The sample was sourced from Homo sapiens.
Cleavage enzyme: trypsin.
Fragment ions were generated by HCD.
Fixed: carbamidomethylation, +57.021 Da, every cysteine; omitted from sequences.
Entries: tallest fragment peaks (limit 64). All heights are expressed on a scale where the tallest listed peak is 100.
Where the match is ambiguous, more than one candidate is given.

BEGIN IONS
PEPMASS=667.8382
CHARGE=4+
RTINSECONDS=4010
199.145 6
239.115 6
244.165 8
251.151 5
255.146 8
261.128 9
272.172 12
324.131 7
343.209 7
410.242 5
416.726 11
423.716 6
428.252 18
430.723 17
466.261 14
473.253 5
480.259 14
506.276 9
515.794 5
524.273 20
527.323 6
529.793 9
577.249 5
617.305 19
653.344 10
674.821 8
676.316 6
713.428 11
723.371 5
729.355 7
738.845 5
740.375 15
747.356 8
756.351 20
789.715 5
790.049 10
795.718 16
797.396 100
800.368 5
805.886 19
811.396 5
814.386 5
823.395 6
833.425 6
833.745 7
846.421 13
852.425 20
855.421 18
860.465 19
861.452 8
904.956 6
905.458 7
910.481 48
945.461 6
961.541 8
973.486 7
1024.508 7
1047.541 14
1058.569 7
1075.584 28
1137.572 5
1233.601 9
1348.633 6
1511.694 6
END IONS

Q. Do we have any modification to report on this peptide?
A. None to report.

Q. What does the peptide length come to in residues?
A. It contains 24 residues.

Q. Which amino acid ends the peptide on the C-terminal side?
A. R, that is, arginine.

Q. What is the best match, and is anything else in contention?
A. LGISNHTHVVVYDGEHLGSFYAPR
Probability: 99%

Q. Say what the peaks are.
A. 272.172 = y2 +PR; 343.209 = y3 +A; 506.276 = y4 +Y; 653.344 = y5 +F; 740.375 = y6 +S; 797.396 = y7 +G; 910.481 = y8 +L; 1047.541 = y9 +H; 524.273 = y9^2+; 1233.601 = y11 +GE; 617.305 = y11^2+; 1348.633 = y12 +D; 674.821 = y12^2+; 1511.694 = y13 +Y; 756.351 = y13^2+; 805.886 = y14^2+ +V; 855.421 = y15^2+ +V; 904.956 = y16^2+ +V; 973.486 = y17^2+ +H; 795.718 = y21^3+; 852.425 = y23^3+ +GI; 430.723 = b8^2+; 480.259 = b9^2+ +V; 1058.569 = b10 +V; 529.793 = b10^2+; 811.396 = b15^2+; 255.146 = y2-17; 846.421 = y15-18^2+; 199.145 = internal VV; 239.115 = internal HT; 251.151 = internal HL; 324.131 = internal GEH; 905.458 = y16^2+ iso1
Likely interfering peptide: IM[Oxidation]NTFSVVPSPK (2+), giving 244.165 = y2; 261.128 = b2; 428.252 = y4; 527.323 = y5; 961.541 = y9; 1075.584 = y10